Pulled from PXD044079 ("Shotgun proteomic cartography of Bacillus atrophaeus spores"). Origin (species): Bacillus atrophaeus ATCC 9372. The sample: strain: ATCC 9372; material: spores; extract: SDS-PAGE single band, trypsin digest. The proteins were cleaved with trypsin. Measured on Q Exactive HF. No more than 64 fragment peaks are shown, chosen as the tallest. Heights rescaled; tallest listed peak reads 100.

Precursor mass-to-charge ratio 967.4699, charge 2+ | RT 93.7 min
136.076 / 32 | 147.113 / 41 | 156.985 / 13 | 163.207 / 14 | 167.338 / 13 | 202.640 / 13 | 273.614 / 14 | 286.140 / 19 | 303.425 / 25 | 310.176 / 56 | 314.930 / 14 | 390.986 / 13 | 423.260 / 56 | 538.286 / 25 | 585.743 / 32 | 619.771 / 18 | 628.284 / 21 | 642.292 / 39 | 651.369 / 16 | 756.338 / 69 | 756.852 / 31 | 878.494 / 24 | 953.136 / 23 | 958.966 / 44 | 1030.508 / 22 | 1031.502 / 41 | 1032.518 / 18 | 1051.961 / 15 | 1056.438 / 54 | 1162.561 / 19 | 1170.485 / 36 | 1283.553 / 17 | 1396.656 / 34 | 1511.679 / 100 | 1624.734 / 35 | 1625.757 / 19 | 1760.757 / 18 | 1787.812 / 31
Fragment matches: 136.076 immonium Y | 147.113 y1+ | 310.176 y2+ | 423.260 y3+ | 538.286 y4+ | 585.743 b10++ | 642.292 b11++ | 651.369 y5+ | 756.338 b6+ | 878.494 y7+ | 958.966 precursor-NH3++ | 1056.438 b9+ | 1170.485 b10+ | 1283.553 b11+ | 1396.656 b12+ | 1511.679 b13+ | 1624.734 b14+ | 1787.812 b15+
Candidate: YGYRTDNADNLLDLYK
Match confidence: 99%
Not ruled out: -
Modifications: none | Calculated mass: 1932.9218 Da | Intensity explained: 66% | Cleavages seen: 8 of 15 | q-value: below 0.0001 | Order taken from the database: Y1-D6, N7-D9